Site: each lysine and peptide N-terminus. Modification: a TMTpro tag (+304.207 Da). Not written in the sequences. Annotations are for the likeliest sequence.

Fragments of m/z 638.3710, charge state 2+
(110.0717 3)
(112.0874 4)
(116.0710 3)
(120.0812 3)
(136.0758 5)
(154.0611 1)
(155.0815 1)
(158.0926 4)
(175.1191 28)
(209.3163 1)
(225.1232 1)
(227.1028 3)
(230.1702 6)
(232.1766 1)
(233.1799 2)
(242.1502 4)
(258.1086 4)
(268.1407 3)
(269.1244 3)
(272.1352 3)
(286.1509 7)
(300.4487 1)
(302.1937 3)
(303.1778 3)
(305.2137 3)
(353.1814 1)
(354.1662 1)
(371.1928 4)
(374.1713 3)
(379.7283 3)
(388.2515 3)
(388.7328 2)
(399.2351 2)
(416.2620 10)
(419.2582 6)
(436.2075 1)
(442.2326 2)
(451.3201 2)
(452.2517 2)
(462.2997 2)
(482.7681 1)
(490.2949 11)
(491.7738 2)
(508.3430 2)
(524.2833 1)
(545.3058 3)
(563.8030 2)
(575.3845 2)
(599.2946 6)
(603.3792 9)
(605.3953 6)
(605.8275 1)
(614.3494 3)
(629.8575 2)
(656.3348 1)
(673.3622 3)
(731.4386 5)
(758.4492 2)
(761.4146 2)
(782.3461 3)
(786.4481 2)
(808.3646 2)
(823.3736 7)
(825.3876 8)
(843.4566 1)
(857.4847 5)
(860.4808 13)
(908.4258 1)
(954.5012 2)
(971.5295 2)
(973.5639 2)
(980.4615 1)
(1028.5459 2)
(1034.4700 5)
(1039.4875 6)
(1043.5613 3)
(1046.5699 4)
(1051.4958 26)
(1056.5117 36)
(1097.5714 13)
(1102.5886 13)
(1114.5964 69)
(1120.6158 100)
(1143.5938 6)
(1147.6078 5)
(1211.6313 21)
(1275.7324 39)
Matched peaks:
mz,ion
175.12,y1
303.18,y2
416.26,y3
545.31,y4
673.36,y5
786.45,y6
857.48,y7
419.26,b1
490.29,b2
603.38,b3
731.44,b4
860.48,b5
973.56,b6
158.09,y1-NH3
286.15,y2-NH3
399.24,y3-NH3
656.33,y5-NH3
843.46,b5-NH3
462.30,a2
575.38,a3
629.86,p-NH3²⁺
1275.73,p
112.09,immonium R-NH3
305.21,cleaved tag
Proposed peptides:
  NAIQEIQR, 99%
PTMs: only the fixed ones
Formula: C48[13C]7H95N15[15N]2O17
Precursor mass error: +0.6 ppm
Share of listed intensity explained: 28%
Residues whose order the peaks leave open: none

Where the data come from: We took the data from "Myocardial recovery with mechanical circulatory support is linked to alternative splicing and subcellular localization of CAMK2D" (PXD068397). The sample comes from Homo sapiens. Proteolytic enzyme: trypsin. The experiment used Q Exactive HF-X as its mass spectrometer. Charge deconvolution was applied to those fragments whose charge was readable.